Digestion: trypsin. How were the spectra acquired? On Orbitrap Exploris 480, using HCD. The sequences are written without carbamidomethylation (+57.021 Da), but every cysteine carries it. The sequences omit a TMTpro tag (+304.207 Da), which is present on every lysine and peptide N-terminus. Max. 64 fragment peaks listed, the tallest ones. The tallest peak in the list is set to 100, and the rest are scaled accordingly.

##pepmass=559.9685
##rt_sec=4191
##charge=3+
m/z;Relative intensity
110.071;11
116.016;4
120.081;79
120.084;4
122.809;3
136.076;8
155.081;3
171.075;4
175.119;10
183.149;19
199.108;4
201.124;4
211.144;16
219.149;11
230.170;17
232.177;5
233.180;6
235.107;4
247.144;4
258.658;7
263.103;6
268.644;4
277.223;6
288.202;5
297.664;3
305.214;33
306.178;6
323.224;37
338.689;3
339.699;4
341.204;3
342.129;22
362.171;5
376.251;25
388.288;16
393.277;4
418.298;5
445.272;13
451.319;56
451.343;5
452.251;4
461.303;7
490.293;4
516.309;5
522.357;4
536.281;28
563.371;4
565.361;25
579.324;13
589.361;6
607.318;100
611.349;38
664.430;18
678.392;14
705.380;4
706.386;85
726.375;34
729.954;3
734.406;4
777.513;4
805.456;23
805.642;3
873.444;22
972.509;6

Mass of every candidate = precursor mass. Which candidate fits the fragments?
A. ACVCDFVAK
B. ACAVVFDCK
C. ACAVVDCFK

Option B.

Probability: 99%
Ions assigned:
b3	607.318
b4	706.386
imm. F	120.081
y1	451.319
y2	611.349
y3	726.375
whole tag	305.214
b2	536.281
b1	376.251
b5	805.456
y4	873.444
a4	678.392
a3	579.324
int. VF-CO	219.149
int. FD	263.103
y2^2	306.178
y5	972.509
int. VFD	362.171
int. VF	247.144
int. FD-CO	235.107
y2-NH3^2	297.664